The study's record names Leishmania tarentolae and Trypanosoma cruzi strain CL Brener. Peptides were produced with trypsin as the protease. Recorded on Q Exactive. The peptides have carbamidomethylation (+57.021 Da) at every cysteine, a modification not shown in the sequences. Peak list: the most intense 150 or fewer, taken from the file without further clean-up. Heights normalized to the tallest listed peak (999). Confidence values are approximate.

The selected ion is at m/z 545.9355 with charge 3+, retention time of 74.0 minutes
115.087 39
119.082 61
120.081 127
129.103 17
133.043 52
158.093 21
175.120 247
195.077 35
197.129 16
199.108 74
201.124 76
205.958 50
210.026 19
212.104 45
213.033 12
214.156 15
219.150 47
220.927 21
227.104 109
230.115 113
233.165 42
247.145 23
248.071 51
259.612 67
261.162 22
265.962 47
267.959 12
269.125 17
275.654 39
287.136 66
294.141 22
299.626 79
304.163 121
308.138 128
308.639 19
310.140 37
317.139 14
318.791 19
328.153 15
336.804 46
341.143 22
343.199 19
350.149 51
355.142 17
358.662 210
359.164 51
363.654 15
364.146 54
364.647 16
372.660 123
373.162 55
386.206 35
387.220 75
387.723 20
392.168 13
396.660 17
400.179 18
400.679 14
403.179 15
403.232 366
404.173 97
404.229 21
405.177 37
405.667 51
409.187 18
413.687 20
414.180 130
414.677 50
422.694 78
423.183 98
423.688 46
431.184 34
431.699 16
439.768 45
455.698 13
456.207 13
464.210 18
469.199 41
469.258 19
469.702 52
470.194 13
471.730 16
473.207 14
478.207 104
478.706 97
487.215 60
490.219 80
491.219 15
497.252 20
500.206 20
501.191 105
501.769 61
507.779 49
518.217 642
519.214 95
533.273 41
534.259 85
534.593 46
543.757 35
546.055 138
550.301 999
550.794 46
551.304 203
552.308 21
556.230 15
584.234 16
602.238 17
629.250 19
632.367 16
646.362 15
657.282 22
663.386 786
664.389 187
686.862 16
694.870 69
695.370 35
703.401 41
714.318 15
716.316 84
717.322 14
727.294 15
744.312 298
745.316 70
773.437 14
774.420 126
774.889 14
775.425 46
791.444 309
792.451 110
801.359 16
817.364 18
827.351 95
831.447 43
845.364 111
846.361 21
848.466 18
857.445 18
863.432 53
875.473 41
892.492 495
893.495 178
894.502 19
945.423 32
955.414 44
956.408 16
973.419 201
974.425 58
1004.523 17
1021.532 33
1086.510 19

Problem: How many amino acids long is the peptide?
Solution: 13 residues.

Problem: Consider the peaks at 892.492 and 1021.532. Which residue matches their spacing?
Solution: gap=129.040; residue=glutamate (E); residue mass=129.043

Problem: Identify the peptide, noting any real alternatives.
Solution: SCRNPETQLFVER - 99%

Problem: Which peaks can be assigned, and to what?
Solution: imm F (120.081), imm C(cam) (133.043), y1-NH3+ (158.093), y1+ (175.120), internal PE-CO (199.108), internal NP (212.104), internal FV-CO (219.150), internal PE (227.104), internal TQ (230.115), internal LF-CO (233.165), internal FV (247.145), b2+ (248.071), b4++ (259.612), internal LF (261.162), y4++ (275.654), y2-NH3+ (287.136), b5-NH3++ (299.626), y2+ (304.163), b5++ (308.138), b5++ M+1 (308.639), internal PET-H2O (310.140), internal CR (317.139), internal PET (328.153), internal TQL (343.199), b6-H2O++ (363.654), b6-NH3++ (364.146), b6-NH3++ M+1 (364.647), b6++ (372.660), b6++ M+1 (373.162), y3-NH3+ (386.206), y6-H2O++ (387.220), y6-H2O++ M+1 (387.723), y3+ (403.232), b3+ (404.173), b3+ M+1 (405.177), b7-H2O++ (414.180), b7++ (423.183), b7++ M+1 (423.688), internal CRN (431.184), b8-H2O++ (478.207), b8-H2O++ M+1 (478.706), b8++ (487.215), a4+ (490.219), a4+ M+1 (491.219), internal RNPE (497.252), b4-H2O+ (500.206), b4-NH3+ (501.191), b4+ (518.217), y4-NH3+ (533.273), b9++ (543.757), y4+ (550.301), y9-H2O++ (550.794), y4+ M+1 (551.304), y4+ M+2 (552.308), y5-NH3+ (646.362), y5+ (663.386), y5+ M+1 (664.389), y11++ (694.870), y11++ M+1 (695.370), a6+ (716.316), a6+ M+1 (717.322), b6+ (744.312), b6+ M+1 (745.316), y6-H2O+ (773.437), y6-NH3+ (774.420), y12++ (774.889), y6-NH3+ M+1 (775.425), y6+ (791.444), y6+ M+1 (792.451), a7+ (817.364), b7-H2O+ (827.351), b7+ (845.364), b7+ M+1 (846.361), y7-NH3+ (875.473), y7+ (892.492), y7+ M+1 (893.495), y7+ M+2 (894.502), a8+ (945.423), b8-H2O+ (955.414), b8+ (973.419), b8+ M+1 (974.425), y8+ (1021.532), b9+ (1086.510)